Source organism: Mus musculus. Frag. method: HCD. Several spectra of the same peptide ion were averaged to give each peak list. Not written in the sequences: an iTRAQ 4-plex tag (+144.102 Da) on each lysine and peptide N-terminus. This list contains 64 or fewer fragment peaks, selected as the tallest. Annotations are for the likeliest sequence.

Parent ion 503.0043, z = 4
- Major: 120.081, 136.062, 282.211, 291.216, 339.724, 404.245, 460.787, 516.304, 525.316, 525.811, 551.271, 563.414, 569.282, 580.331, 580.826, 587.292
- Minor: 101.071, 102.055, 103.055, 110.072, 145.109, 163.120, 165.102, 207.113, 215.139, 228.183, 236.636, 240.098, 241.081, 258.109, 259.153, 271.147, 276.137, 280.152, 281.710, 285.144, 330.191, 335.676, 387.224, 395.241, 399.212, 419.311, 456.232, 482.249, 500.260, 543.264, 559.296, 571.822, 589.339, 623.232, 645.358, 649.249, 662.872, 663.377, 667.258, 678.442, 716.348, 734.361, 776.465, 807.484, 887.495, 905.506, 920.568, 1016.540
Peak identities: y1 +K = 291.216, y2 +K = 563.414, y2++ = 282.211, y3 +D = 678.442, y3++ = 339.724, y4 +E = 807.484, y4++ = 404.245, y5 +L = 920.568, y5++ = 460.787, y7++ +QE = 589.339, y8++ +F = 662.872, b1 +N = 259.153, b2 +A = 330.191, y4-H2O++ = 395.241, y6-H2O++ = 516.304, y7-H2O++ = 580.331, y7-NH3++ = 580.826, b3-H3PO4 = 399.212, b4-H3PO4 = 500.260, b5-H3PO4 = 587.292, b5-H2O = 667.258, b6-H3PO4 = 734.361, int QE-H2O = 240.098, int QE = 258.109, int FQ = 276.137, Q immonium = 101.071, E immonium = 102.055, F immonium = 120.081, whole tag = 145.109, y8++ 13C = 663.377
ID: NAS(+79.97)TSFQELEDKK - 90%; NAST(+79.97)SFQELEDKK - 5%
The site of the modification is ambiguous.
Modified residues: phosphorylation on S3
Formula: C75[13C]9H138N20[15N]3O31P
Calculated monoisotopic mass: 2007.9880 Da
Share of listed intensity explained: 68%
Bonds covered: 9 of 12
Taxon: Mus musculus
Order taken from the database: S3-S5, Q7-E8